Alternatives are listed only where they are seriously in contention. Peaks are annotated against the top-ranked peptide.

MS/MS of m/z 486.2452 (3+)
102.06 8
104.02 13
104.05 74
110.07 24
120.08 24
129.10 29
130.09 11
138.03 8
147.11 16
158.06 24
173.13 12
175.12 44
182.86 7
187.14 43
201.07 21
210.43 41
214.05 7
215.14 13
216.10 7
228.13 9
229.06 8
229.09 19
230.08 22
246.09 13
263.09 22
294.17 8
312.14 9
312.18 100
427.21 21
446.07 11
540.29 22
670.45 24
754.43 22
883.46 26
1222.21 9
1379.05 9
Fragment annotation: 102.06 -> imm E; 104.05 -> imm M; 110.07 -> imm H; 175.12 -> y1; 187.14 -> int(TI-28); 215.14 -> int(TI); 216.10 -> int(NT); 229.06 -> b2-17; 229.09 -> int(NN); 246.09 -> b2; 294.17 -> y2-18; 312.18 -> y2; 427.21 -> y3; 540.29 -> y4; 754.43 -> y6; 883.46 -> y7
Putative peptide: MNNTIETILN(deam)HR
Estimated probability: 99%
Alternatives: -
Elemental formula: C60H101N19O21S
Calculated mass: 1455.7140 Da
Precursor mass error: -0.2 ppm
Share of listed intensity explained: 58%
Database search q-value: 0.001

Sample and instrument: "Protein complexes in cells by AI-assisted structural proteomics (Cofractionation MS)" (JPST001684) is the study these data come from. The sample originates from Bacillus subtilis subsp. subtilis str. 168. The sample: strain: 168. Digestion enzyme: trypsin. MS instrument: Q Exactive.